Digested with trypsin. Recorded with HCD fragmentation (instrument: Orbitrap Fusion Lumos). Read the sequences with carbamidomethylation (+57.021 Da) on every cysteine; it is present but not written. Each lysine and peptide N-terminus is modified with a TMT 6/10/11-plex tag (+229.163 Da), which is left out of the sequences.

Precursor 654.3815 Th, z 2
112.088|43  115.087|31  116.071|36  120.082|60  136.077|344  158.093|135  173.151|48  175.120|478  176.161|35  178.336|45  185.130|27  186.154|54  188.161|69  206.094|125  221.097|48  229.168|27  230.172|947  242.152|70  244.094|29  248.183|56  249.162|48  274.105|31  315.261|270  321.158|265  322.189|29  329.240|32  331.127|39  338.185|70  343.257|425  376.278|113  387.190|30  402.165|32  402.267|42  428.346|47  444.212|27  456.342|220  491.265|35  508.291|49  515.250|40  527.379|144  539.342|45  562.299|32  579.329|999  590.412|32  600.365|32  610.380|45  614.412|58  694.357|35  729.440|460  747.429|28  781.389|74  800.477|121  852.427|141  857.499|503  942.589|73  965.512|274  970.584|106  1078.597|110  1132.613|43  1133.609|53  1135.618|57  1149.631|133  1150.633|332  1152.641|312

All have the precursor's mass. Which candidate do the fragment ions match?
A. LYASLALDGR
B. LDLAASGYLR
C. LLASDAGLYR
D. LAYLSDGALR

C, i.e. LLASDAGLYR.

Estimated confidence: 99%
Labelled peaks:
* 112.09 = imm R-17
* 136.08 = imm Y
* 158.09 = y1-17
* 175.12 = y1
* 185.13 = internal LA
* 230.17 = tag ion
* 242.15 = internal AGL
* 244.09 = internal DAG
* 274.11 = internal ASD
* 315.26 = a1
* 321.16 = y2-17
* 331.13 = internal SDAG
* 338.19 = y2
* 343.26 = b1
* 387.19 = internal LASD
* 428.35 = a2
* 456.34 = b2
* 491.27 = y4-17
* 508.29 = y4
* 527.38 = b3
* 562.30 = y5-17
* 579.33 = y5
* 614.41 = b4
* 694.36 = y6
* 729.44 = b5
* 781.39 = y7
* 800.48 = b6
* 852.43 = y8
* 857.50 = b7
* 942.59 = a8
* 965.51 = y9
* 970.58 = b8